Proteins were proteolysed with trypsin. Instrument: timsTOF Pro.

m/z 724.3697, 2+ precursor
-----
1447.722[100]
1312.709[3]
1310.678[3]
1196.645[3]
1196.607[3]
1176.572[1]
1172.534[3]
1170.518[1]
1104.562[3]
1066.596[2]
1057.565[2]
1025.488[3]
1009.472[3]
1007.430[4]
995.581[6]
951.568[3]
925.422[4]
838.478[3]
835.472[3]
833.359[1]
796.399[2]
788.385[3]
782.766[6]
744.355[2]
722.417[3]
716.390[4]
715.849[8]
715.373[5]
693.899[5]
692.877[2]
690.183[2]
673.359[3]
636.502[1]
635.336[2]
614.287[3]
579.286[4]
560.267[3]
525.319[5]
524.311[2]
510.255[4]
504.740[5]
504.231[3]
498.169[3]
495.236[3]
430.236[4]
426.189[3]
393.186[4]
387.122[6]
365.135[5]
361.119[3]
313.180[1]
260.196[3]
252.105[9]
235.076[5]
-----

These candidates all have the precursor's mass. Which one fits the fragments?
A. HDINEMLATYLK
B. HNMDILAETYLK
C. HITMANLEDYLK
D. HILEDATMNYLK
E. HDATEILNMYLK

The answer is B, HNMDILAETYLK. The matched b and y ions number 4 for A, 7 for B, 3 for C, 3 for D and 3 for E.

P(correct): 0.99
Peak annotations:
| m/z | ion |
|---|---|
| 252.105 | b2+ |
| 260.196 | y2+ |
| 365.135 | b3-H2O+ |
| 498.169 | b4+ |
| 504.231 | b9-H2O++ |
| 524.311 | y4+ |
| 635.336 | y5-H2O+ |
| 715.373 | parent-H2O++ |
| 715.849 | parent-NH3++ |
| 1025.488 | b9+ |
| 1170.518 | b10-H2O+ |
| 1196.607 | y10+ |
| 1310.678 | y11+ |
| 1447.722 | parent+ |